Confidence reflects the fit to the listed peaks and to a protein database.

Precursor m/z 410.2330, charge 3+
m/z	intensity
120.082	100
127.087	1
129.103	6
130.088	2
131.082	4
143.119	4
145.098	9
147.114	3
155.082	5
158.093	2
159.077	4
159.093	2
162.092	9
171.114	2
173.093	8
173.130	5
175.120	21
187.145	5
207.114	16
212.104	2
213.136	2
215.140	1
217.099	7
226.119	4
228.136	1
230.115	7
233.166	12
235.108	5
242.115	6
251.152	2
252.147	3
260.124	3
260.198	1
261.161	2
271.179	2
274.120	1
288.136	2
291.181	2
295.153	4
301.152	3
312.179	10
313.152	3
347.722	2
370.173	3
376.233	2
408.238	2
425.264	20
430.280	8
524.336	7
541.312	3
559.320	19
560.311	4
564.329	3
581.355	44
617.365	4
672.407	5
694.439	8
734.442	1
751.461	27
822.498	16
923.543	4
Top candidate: FSATAGLGVIHR (high)
Modified residues: none; Theoretical neutral mass: 1227.6724 Da; Precursor error: +3.9 ppm; Explained intensity: 78%; Cleavages seen: 11 of 11; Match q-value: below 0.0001; Neutral mass: 1227.677 Da; Order not shown by the fragments: none
Peak labels: Imm-F = 120.082, int(SA-CO) = 131.082, int(GL-CO) = 143.119, int(AT-CO) = 145.098, int(AT-H2O) = 155.082, y1-NH3 = 158.093, int(SA) = 159.077, int(GL) = 171.114, int(AT) = 173.093, y1 = 175.120, a2 = 207.114, int(TAG-H2O) = 212.104, y3(2+) = 213.136, b2-H2O = 217.099, int(GLG) = 228.136, int(TAG) = 230.115, b2 = 235.108, int(SAT-H2O) = 242.115, int(IH) = 251.152, int(SAT) = 260.124, b3-H2O = 288.136, y5(2+) = 291.181, y2-NH3 = 295.153, int(ATAG) = 301.152, y2 = 312.179, y6(2+) = 347.722, y7(2+) = 376.233, y3-NH3 = 408.238, y3 = 425.264, y4 = 524.336, y11(2+) = 541.312, y5-NH3 = 564.329, y5 = 581.355, y6 = 694.439, y7 = 751.461, y8 = 822.498, y9 = 923.543

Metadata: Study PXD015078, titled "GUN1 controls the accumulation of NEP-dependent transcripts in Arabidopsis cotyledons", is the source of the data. Species of origin: Arabidopsis thaliana. Sample conditions: strain: Col-0; genotype: wild type; material: seedlings (cotyledons); treatment: none (no lincomycin); time: 6 days after sowing; extract: soluble protein fraction. Protease: trypsin. Recorded on Q Exactive.